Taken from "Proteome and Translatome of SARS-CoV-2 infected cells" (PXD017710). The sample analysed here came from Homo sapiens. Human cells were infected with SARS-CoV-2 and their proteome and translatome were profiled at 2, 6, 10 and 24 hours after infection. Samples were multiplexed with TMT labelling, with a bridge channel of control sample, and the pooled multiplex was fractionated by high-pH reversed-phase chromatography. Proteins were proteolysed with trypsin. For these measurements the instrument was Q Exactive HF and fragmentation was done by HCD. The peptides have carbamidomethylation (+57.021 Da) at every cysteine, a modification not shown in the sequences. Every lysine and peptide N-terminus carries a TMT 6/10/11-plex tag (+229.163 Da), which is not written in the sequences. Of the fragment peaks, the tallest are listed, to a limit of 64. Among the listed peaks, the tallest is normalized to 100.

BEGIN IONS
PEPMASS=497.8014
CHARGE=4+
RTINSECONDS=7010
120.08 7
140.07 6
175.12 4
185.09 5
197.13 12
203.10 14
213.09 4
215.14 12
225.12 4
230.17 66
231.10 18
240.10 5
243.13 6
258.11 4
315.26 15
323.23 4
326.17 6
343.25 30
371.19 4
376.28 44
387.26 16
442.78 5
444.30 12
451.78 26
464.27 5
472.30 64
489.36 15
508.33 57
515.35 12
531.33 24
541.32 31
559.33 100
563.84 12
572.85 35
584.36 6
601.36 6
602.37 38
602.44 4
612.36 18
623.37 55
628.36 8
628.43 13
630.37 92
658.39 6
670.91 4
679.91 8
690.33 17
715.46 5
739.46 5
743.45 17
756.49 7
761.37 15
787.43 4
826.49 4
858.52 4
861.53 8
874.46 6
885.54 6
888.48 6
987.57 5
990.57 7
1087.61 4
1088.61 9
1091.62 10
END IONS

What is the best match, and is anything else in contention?
LESALTELEQLRK
Posterior probability: 99%

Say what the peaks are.
mz,ion
559.33,b3+
630.37,b4+
230.17,whole tag
472.30,b2+
508.33,y6++
623.37,y8++
376.28,y1+
602.37,a4+
572.85,y7++
541.32,b3-H2O+
343.25,b1+
451.78,y5++
531.33,a3+
231.10,internal-TE
612.36,b4-H2O+
743.45,b5+
387.26,y4++
315.26,a1+
203.10,internal-TE-CO
628.43,y3-NH3+
515.35,y2-NH3+
197.13,internal-LT-H2O
215.14,internal-LT
444.30,a2+
563.84,y7-H2O++
679.91,y9++
756.49,y4-NH3+
885.54,y5-NH3+
243.13,internal-EL
240.10,internal-EQ-H2O
715.46,a5+
442.78,y5-H2O++
826.49,b6-H2O+
258.11,internal-EQ
670.91,y9-H2O++
213.09,internal-TE-H2O
371.19,internal-LEQ
225.12,internal-EL-H2O
323.23,y3++

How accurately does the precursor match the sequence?
The computed m/z is 497.8003; the error is therefore +2.3 ppm.

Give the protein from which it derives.
Nucleoprotein TPR (TPR, P12270), residues 583 to 595.